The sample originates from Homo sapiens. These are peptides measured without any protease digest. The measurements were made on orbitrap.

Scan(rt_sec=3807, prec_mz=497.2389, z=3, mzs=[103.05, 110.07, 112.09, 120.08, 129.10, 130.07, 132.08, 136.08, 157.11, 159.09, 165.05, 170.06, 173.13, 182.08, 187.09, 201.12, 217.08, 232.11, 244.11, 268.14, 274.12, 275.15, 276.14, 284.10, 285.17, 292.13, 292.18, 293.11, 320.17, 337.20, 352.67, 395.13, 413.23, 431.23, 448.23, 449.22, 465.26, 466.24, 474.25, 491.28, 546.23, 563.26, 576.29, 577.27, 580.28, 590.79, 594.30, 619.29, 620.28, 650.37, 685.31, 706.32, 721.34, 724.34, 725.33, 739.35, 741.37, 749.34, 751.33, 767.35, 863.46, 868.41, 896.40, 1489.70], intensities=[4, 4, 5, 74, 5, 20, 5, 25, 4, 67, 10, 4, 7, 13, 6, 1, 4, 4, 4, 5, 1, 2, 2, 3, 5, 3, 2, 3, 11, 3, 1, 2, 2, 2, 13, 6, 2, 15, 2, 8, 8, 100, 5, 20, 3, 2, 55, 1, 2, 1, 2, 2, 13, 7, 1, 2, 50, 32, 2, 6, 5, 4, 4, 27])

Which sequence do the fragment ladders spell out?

Precursor: m/z 497.2389; charge: 3+; neutral mass: 1488.695 Da.

The y ions, taken from the C-terminus, build up from water plus a proton (19.018):
y1 182.08: +163.06 = Y
y3 466.24: +284.16 = perhaps Q + R (order unknown)
y4 594.30: +128.06 = Q
y5 741.37: +147.07 = F
How far from the last y ion to MH+? 748.33 = a gap that this step does not resolve

b-ion series, N-terminus onward, starting at 1.007 (a proton):
b2 320.17: +319.16 = perhaps R + Y (order unknown)
b3 448.23: +128.06 = Q
b4 563.26: +115.03 = D
b5 749.34: +186.08 = W
b6 896.40: +147.06 = F

These singly charged ions give only part of the sequence: <319.16>QDWFQ<284.16>Y.

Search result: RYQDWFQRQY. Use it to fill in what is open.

The gap of 319.16 is RY, calculated 319.164.
The gap of 284.16 is RQ, calculated 284.160.
Total: 1488.690 Da calculated, 1488.695 Da from the precursor.

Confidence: confident
Interpreted peaks: 112.09: imm. R-17, 120.08: imm. F, 136.08: imm. Y, 159.09: imm. W, 182.08: y_1, 276.14: int FQ, 285.17: int QR, 292.13: y_2-18, 292.18: a_2, 293.11: y_2-17, 320.17: b_2, 413.23: int QRQ, 448.23: b_3, 449.22: y_3-17, 466.24: y_3, 546.23: b_4-17, 563.26: b_4, 576.29: y_4-18, 577.27: y_4-17, 590.79: b_8^2, 594.30: y_4, 721.34: a_5, 724.34: y_5-17, 741.37: y_5, 749.34: b_5, 868.41: a_6, 896.40: b_6, 1489.70: p